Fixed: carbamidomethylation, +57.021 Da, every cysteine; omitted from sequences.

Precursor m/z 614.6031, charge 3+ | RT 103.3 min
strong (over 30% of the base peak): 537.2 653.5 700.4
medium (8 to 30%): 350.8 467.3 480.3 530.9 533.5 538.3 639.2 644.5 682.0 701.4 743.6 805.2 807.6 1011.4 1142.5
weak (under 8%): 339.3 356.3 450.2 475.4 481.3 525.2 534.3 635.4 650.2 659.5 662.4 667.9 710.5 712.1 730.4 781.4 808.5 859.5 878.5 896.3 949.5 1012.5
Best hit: GGDHVIAMDDMYGGTFR
Confidence: 0.99
Lower-ranked matches: none in contention
PTMs: none
Elemental formula: C78H116N22O26S2
Monoisotopic mass: 1840.7873 Da
Precursor mass error: +0.1 ppm
Matched intensity: 65%
Backbone bonds with an ion: 8 of 16
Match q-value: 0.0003
Measured neutral mass: 1840.787 Da
Order not fixed by the main ion series: G1-A7, T15-R17
Ions assigned:
* 480.3 = y4
* 537.2 = y5
* 700.4 = y6
* 350.8 = y6(2+)
* 650.2 = b7
* 781.4 = b8
* 896.3 = b9
* 1011.4 = b10
* 1142.5 = b11
* 653.5 = b12(2+)
* 682.0 = b13(2+)
* 710.5 = b14(2+)
* 644.5 = b12-H2O(2+)
* 481.3 = y4 isotope
* 538.3 = y5 isotope
* 701.4 = y6 isotope
* 1012.5 = b10 isotope

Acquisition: Sample conditions: organism: Bdellovibrio bacteriovorus; material: cells; extract: sucrose gradient top fraction (soluble cytosolic proteins); method: LTQ Orbitrap Velos, CID, 120 min stepped gradient. Cleavage enzyme: trypsin. The experiment used CID for fragmentation. Low-resolution MS/MS; allow 0.5 m/z on fragment masses.